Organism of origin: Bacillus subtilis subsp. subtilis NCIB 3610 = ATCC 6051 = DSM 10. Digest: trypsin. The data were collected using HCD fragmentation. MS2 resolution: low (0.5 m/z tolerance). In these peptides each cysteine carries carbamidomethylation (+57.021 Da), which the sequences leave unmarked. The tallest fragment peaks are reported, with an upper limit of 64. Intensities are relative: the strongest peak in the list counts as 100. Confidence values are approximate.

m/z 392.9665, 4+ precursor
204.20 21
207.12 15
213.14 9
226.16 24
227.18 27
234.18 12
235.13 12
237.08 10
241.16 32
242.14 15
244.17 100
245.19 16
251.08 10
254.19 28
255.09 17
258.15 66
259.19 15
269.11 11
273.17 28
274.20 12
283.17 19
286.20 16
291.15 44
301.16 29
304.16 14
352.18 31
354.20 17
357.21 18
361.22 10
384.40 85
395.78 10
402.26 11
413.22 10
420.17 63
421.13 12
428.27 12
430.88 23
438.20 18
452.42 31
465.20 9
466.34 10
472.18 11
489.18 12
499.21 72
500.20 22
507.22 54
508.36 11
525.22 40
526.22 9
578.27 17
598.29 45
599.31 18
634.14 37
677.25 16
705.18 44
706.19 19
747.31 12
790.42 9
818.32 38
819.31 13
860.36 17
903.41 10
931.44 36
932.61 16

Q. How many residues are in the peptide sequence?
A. A total of 15 residues.

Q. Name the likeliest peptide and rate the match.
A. LLDVHPQGAISFSGK
Match confidence: 0.99
Also possible: none

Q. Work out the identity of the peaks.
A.
y2	204.20
b2	227.18
y3-H2O	273.17
y3	291.15
b7²⁺	402.26
a4	413.22
b8²⁺	430.88
y4	438.20
b9²⁺	466.34
y5	525.22
y5+i	526.22
b5	578.27
b8	860.36
b9	931.44
b9+i	932.61

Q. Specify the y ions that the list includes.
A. y2, y3, y4 and y5.

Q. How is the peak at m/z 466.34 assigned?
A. For m/z 466.34, the assignment is b9²⁺: the first 9 residues (LLDVHPQGA), charge 2+.